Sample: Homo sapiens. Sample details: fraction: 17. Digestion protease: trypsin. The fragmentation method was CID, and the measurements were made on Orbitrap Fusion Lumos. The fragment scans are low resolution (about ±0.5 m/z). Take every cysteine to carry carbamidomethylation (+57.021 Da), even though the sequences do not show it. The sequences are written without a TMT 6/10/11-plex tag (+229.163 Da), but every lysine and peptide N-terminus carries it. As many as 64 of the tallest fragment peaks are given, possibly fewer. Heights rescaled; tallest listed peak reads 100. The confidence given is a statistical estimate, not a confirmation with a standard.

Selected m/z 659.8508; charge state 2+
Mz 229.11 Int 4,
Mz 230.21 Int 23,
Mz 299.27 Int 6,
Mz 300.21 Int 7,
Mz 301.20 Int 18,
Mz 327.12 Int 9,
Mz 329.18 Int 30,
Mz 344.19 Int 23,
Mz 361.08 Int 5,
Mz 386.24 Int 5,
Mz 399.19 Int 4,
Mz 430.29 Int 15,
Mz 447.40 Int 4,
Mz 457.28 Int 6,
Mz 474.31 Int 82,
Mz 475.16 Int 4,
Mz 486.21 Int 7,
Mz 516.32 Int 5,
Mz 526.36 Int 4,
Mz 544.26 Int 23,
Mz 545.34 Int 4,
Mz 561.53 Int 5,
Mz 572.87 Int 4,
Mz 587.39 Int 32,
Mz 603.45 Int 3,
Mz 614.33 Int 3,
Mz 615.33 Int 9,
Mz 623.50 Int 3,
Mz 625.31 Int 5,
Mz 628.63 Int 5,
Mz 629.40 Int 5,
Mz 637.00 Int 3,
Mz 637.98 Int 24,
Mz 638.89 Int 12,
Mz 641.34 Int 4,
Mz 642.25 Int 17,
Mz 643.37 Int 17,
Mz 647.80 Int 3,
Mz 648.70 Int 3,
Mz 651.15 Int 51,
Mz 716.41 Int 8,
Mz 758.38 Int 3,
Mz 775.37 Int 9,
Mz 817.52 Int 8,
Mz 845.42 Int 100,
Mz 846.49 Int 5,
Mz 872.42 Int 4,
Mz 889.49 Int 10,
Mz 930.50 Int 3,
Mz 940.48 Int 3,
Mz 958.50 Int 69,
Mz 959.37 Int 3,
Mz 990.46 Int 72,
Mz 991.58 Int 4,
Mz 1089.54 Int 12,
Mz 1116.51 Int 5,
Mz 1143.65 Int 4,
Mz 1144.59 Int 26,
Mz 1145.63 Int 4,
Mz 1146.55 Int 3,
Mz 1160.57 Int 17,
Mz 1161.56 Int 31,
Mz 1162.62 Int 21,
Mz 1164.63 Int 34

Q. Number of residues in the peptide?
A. Number of residues: 9.

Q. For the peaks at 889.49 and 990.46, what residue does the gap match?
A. The residue mass of threonine (T) is 101.05, which matches the gap of 100.97.

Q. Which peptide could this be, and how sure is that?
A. VTNDGEIWR
Match confidence: 0.99

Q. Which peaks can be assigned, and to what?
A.
mz,ion
361.08,y2 +WR
474.31,y3 +I
603.45,y4 +E
775.37,y6 +DG
889.49,y7 +N
990.46,y8 +T
329.18,b1 +V
430.29,b2 +T
544.26,b3 +N
716.41,b5 +DG
845.42,b6 +E
958.50,b7 +I
1144.59,b8 +W
344.19,y2-NH3
457.28,y3-NH3
643.37,y5-NH3
758.38,y6-NH3
872.42,y7-NH3
526.36,b3-H2O
641.34,b4-H2O
940.48,b7-H2O
301.20,a1
516.32,a3
930.50,a7
642.25,b4-NH3 or y5-H2O
651.15,parent-H2O^2+
475.16,y3 13C
545.34,b3 13C
846.49,b6 13C
959.37,b7 13C
991.58,y8 13C
1145.63,b8 13C